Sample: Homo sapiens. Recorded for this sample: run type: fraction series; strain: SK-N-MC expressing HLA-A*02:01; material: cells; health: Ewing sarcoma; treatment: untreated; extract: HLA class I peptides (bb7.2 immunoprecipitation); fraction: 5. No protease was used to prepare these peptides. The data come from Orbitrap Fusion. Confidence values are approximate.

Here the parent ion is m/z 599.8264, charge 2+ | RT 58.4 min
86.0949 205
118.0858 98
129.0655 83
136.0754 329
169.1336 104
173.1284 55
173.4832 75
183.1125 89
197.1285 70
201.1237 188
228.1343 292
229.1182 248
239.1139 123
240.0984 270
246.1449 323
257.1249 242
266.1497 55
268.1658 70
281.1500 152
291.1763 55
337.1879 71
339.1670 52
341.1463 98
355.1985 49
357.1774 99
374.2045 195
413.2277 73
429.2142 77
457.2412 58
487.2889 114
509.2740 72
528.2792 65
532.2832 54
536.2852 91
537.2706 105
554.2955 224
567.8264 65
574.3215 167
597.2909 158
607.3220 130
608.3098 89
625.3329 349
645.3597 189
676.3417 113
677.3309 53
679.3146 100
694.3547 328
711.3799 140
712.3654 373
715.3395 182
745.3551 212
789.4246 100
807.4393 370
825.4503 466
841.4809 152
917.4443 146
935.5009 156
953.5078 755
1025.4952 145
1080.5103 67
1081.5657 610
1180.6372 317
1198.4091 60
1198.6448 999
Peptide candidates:
1) QQTPVASIQQV - confident
Modified residues: none
Theoretical neutral mass: 1197.6354 Da
Precursor error: +2.4 ppm
Share of listed intensity explained: 74%
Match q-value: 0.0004
Protein match: E1A-binding protein p400 (EP400, Q96L91)
Location: 3053-3063
Species: Homo sapiens
Precursor neutral mass: 1197.638 Da
Residues the ladder does not order: P4-V5
Matched peaks: [(86.0949, "L/I immonium"), (118.0858, "y1"), (169.1336, "internal PV-CO"), (173.1284, "internal SI-CO"), (183.1125, "internal SI-H2O"), (197.1285, "internal PV"), (201.1237, "internal SI"), (228.1343, "y2-H2O"), (229.1182, "y2-NH3"), (239.1139, "b2-H2O"), (240.0984, "b2-NH3"), (246.1449, "y2"), (257.1249, "b2"), (268.1658, "internal PVA"), (341.1463, "b3-NH3"), (355.1985, "internal PVAS"), (357.1774, "y3-NH3"), (374.2045, "y3"), (457.2412, "internal SIQQ"), (487.2889, "y4"), (536.2852, "b5-H2O"), (537.2706, "b5-NH3"), (554.2955, "b5"), (574.3215, "y5"), (607.3220, "b6-H2O"), (608.3098, "b6-NH3"), (625.3329, "b6"), (645.3597, "y6"), (694.3547, "b7-H2O"), (712.3654, "b7"), (807.4393, "b8-H2O"), (825.4503, "b8"), (841.4809, "y8"), (935.5009, "b9-H2O"), (953.5078, "b9"), (1081.5657, "b10"), (1198.6448, "p")]